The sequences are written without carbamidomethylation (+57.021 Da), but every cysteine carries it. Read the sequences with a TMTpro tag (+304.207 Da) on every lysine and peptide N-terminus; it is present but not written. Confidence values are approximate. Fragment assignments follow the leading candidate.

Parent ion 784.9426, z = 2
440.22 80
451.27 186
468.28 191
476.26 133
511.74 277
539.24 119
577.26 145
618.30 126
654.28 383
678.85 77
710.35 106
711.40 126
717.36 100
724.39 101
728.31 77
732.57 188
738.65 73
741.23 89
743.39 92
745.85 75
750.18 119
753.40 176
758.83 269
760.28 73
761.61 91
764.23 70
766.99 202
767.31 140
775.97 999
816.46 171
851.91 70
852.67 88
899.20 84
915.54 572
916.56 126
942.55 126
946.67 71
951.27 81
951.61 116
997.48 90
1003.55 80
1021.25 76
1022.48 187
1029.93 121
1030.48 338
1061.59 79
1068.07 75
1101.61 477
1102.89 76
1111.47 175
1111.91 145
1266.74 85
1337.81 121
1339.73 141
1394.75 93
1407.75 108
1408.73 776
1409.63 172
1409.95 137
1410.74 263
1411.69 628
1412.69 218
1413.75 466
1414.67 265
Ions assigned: 618.30 y6, 717.36 y7 +V, 816.46 y8 +V, 915.54 y9 +V, 1030.48 y10 +D, 1101.61 y11 +A, 468.28 b1 +Y, 539.24 b2 +A, 654.28 b3 +D, 753.40 b4 +V, 951.61 b6 +VV, 1022.48 b7 +A, 1266.74 b9 +ML, 1337.81 b10 +A, 1394.75 b11 +G, 440.22 a1, 775.97 precursor-H2O(2+), 916.56 y9+i
Ranking:
  YADVVVAMLAGR (99%)
Chemical formula: C64[13C]7H118N16[15N]2O19S | Share of listed intensity explained: 38% | Bond coverage: 10 of 11 | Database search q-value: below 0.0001 | Source protein: ABC-type cobalamin/Fe3+-siderophores transport system, ATPase component (KY5_3420c, A0A291QA50) | Organism: Streptomyces formicae | Precursor neutral mass: 1567.871 Da | Stretches of unproven order: M8-L9

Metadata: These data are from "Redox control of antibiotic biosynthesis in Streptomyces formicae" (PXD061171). The material is from Streptomyces formicae. The sample: material: whole-cell biomass; medium: SFM agar; time: 5 days growth. For digestion, trypsin was used. Spectra were acquired by CID fragmentation; the instrument was Orbitrap Eclipse. Low-resolution MS/MS; allow 0.5 m/z on fragment masses.